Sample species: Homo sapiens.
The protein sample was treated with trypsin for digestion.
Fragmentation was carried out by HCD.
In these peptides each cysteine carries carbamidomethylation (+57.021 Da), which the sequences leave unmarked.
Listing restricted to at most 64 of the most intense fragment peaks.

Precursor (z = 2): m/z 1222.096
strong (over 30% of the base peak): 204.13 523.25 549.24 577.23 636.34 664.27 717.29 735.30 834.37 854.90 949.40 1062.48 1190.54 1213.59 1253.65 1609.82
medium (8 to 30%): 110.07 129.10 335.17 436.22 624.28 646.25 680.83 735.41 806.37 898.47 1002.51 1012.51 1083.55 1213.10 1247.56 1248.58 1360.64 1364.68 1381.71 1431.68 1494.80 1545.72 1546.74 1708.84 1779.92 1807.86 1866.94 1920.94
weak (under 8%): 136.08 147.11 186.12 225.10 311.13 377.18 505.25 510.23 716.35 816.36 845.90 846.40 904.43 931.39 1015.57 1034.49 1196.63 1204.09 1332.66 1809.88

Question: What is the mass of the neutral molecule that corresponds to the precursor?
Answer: The neutral mass is 2442.177 Da, from (m/z − 1.00728) × 2.

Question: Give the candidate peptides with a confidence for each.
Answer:
#1 (-17.03)-QQAEHSAVDIQGLANYVISTMGK | firm

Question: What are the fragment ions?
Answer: immonium H (110.07), y1-H2O (129.10), immonium Y (136.08), y1 (147.11), y2-H2O (186.12), y2 (204.13), int(HS) (225.10), b3 (311.13), y3 (335.17), int(NYV) (377.18), y4 (436.22), y5-H2O (505.25), y5 (523.25), a5 (549.24), b5 (577.23), b12^2+ (624.28), y6 (636.34), b6-H2O (646.25), b6 (664.27), b13^2+ (680.83), b14^2+ (716.35), b7-H2O (717.29), b7 (735.30), y7 (735.41), a8 (806.37), b8-H2O (816.36), b8 (834.37), b16-H2O^2+ (845.90), b16-H2O^2+ iso1 (846.40), b16^2+ (854.90), y8 (898.47), b17^2+ (904.43), b9-H2O (931.39), b9 (949.40), y19^2+ (1002.51), y9 (1012.51), a10 (1034.49), b10 (1062.48), y10 (1083.55), b11 (1190.54), y11 (1196.63), prec-H2O^2+ (1213.10), prec-NH3^2+ (1213.59), b12 (1247.56), y12 (1253.65), b13 (1360.64), y13-NH3 (1364.68), y13 (1381.71), b14 (1431.68), y14 (1494.80), b15 (1545.72), y15 (1609.82), y17 (1779.92), b17 (1807.86), b18 (1920.94)

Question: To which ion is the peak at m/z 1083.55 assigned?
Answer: m/z 1083.55, ion y10, the last 10 residues (ANYVISTMGK), charge 1+.

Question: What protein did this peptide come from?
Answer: T-complex protein 11-like protein 2 (TCP11L2, Q8N4U5), residues 166 to 188.

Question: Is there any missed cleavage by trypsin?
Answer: No missed sites.

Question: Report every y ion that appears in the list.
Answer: y1, y2, y3, y4, y5, y6, y7, y8, y9, y10, y11, y12, y13, y14, y15, y17 and y19.